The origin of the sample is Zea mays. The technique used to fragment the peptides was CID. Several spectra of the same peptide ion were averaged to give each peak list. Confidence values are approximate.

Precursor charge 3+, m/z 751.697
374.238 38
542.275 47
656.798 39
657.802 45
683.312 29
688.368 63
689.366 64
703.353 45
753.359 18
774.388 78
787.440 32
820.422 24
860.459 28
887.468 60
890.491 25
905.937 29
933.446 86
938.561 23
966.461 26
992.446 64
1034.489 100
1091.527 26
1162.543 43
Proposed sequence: AVIEEFSTDVQTDEDSILNK, 90%
Modifications: none
Explained intensity: 39%
Order not fixed by the main ion series: A1-E5, F6-D9, D13-I17, L18-K20
Ions assigned: {"374.238": "y3", "933.446": "y8", "1034.489": "y9", "1162.543": "y10", "542.275": "b5", "992.446": "b9", "1091.527": "b10"}